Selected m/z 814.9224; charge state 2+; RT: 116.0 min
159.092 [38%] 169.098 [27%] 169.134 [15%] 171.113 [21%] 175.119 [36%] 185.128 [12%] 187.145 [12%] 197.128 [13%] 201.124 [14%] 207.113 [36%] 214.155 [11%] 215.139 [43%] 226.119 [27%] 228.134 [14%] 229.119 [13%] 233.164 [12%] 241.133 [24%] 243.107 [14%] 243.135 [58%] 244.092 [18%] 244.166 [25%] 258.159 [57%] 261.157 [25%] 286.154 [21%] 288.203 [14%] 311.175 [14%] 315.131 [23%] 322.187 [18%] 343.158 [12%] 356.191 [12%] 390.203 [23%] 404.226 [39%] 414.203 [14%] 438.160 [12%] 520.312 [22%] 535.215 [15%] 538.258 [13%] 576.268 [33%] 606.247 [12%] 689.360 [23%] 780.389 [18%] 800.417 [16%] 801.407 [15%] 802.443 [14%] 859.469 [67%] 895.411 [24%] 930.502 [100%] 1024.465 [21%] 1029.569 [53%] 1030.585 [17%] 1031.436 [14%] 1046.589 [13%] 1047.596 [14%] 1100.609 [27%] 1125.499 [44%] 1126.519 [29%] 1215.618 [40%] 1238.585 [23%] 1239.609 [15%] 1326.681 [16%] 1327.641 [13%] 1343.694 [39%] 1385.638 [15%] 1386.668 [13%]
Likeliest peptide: WVQDAVAGLLGDTAGR (almost certain)
Elemental formula: C71H113N21O23
Precursor mass error: -1.0 ppm
Bond coverage: 11 of 15
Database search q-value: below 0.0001
Measured neutral mass: 1627.830 Da
Order not fixed by the main ion series: W1-V2, Q3-D4, G11-D12, A14-G15
What each peak is: 175.119 = y1; 404.226 = y4; 576.268 = y6; 689.360 = y7; 802.443 = y8; 859.469 = y9; 930.502 = y10; 1029.569 = y11; 1100.609 = y12; 1343.694 = y14; 286.154 = b2; 1326.681 = b13; 258.159 = a2; 228.134 = int VAG; 315.131 = int QDA; 159.092 = Imm-W
Probable co-eluting peptide: LEFLTEDEISEFR [z=2] - 243.135 = b2; 322.187 = y2; 390.203 = b3; 780.389 = y6; 895.411 = y7; 1024.465 = y8; 1238.585 = y10

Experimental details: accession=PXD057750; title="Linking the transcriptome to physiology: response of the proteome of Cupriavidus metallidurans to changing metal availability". Material from Cupriavidus metallidurans CH34 was analysed. The sample: medium: Tris-buffered mineral salt medium with sodium gluconate. Proteolysis was carried out with trypsin. Instrument = Orbitrap Exploris 480; fragmentation = HCD.